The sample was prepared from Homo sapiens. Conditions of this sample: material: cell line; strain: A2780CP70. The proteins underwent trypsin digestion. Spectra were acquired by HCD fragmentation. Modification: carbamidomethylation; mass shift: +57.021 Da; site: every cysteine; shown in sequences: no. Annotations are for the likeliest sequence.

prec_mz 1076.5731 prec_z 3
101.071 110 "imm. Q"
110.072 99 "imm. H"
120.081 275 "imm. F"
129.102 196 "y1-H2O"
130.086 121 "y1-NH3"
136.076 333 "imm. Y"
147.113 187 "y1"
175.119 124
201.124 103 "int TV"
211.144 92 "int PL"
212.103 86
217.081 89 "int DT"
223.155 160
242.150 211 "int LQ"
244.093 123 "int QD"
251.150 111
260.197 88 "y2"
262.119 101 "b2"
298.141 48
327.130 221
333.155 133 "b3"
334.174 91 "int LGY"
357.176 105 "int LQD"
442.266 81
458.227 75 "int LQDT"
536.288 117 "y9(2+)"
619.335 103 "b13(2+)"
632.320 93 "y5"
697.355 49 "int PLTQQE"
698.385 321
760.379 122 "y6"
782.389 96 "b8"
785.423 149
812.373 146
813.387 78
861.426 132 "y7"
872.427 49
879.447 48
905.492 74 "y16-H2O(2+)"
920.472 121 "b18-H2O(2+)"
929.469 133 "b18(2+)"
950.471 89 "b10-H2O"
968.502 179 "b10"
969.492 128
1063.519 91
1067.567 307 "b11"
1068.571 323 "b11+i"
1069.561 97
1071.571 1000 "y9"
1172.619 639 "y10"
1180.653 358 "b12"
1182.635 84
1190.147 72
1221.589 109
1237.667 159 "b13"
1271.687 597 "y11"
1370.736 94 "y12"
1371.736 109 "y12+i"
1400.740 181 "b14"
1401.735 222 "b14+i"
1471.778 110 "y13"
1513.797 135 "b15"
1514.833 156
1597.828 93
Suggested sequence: FNAVAAAHSVVLGYLQDTVVTPLTQQEDIK
Certainty: almost certain, 99%
Alternatives: n/a
Mods: none; Molecular formula: C145H231N37O46; Theoretical neutral mass: 3226.6874 Da; Matched intensity: 77%; From protein: Exocyst complex component 4 (EXOC4, Q96A65); Measured neutral mass: 3226.697 Da